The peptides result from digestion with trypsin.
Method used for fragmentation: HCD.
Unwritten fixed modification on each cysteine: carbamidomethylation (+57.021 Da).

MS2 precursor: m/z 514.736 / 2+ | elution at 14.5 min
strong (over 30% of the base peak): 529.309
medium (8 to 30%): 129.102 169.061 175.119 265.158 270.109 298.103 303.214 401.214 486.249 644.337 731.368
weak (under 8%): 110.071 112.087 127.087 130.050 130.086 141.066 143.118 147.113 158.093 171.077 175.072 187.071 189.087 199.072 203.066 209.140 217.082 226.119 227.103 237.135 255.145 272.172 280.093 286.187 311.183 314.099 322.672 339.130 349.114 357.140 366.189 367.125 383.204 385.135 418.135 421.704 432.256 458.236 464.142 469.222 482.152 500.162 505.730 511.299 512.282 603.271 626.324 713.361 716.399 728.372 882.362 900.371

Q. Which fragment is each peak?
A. 147.113 is y1 +K | 303.214 is y2 +R | 432.256 is y3 +E | 529.309 is y4 +P | 265.158 is y4 2+ | 644.337 is y5 +D | 322.672 is y5 2+ | 731.368 is y6 +S | 366.189 is y6 2+ | 169.061 is b2 +(-17.03)-QG | 298.103 is b3 +E | 385.135 is b4 +S | 500.162 is b5 +D | 882.362 is b8 +PER | 129.102 is y1-H2O | 130.086 is y1-NH3 | 286.187 is y2-NH3 | 511.299 is y4-H2O | 512.282 is y4-NH3 | 626.324 is y5-H2O | 713.361 is y6-H2O | 421.704 is y7-H2O 2+ | 280.093 is b3-H2O | 367.125 is b4-H2O | 482.152 is b5-H2O | 141.066 is a2 | 270.109 is a3 | 357.140 is a4 | 505.730 is prec-H2O 2+ | 175.072 is int(SD-CO) | 187.071 is int(GE) | 189.087 is int(ES-CO) | 199.072 is int(ES-H2O) | 203.066 is int(SD) | 217.082 is int(ES) | 227.103 is int(PE) | 383.204 is int(PER) | 112.087 is immonium R-NH3

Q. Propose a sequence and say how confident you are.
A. (-17.03)-QGESDPERK, probability 99%